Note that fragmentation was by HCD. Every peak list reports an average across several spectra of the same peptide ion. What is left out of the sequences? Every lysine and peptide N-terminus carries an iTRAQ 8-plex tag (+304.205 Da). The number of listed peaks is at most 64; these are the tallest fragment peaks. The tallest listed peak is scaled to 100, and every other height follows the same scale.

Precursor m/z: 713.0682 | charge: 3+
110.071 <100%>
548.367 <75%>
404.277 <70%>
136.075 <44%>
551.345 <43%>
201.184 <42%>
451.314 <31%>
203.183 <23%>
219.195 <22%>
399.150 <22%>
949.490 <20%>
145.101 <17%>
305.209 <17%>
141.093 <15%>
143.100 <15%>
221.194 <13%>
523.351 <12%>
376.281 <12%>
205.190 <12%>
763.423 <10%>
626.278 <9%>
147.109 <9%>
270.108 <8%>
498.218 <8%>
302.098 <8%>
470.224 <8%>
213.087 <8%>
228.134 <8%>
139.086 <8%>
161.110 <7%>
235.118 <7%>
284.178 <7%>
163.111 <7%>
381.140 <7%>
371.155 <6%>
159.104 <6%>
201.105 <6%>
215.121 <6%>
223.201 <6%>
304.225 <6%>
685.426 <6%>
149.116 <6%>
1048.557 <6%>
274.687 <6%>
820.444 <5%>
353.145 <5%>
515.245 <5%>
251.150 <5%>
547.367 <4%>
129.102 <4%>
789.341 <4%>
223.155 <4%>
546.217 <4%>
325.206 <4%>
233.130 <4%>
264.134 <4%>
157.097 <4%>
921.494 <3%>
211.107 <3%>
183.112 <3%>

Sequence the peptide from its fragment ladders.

From precursor m/z 713.0682 and charge 3+, the neutral mass comes to 2136.183 Da.

y-ion series, C-terminus onward, starting at 19.018 (water plus a proton):
y1 451.314: +432.296 = K(+304.21)
y2 548.367: +97.053 = P
y3 685.426: +137.059 = H
From the final y ion to the whole peptide (MH+): 1451.76 = residues left unassigned

b series, read from the N-terminus, beginning at a proton (1.007):
b1 404.277: +403.270 = V with the terminal +304.21
b2 551.345: +147.068 = F
b4 763.423: +212.078 = a mass that would fit D + P
b5 820.444: +57.021 = G
b6 949.490: +129.046 = E
b7 1048.557: +99.067 = V

Between the cleavages of b 1048.557 and y 685.426, by the precursor mass: 404.21 = residues left unassigned

Putting the steps together: VF<gap 212.078>GEV<gap 404.21>HPK. This is not a full sequence.

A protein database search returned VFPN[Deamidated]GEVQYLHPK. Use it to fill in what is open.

212.078: PN[Deamidated], 212.080 by calculation
404.21: QYL, 404.206 by calculation
Peptide mass: 2136.183 Da (calculated).

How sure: 0.99
Assignments:
mz,ion
451.314,y1
548.367,y2
274.687,y2(2+)
685.426,y3
404.277,b1
551.345,b2
763.423,b4
820.444,b5
949.490,b6
1048.557,b7
376.281,a1
523.351,a2
921.494,a6
213.087,internal-PN[Deamidated]
223.155,internal-LH-28
228.134,internal-VQ
235.118,internal-HP
251.150,internal-LH
270.108,internal-PN[Deamidated]G
302.098,internal-N[Deamidated]GE
399.150,internal-PN[Deamidated]GE
498.218,internal-PN[Deamidated]GEV
626.278,internal-PN[Deamidated]GEVQ
110.071,Imm-H
136.075,Imm-Y
305.209,cleaved tag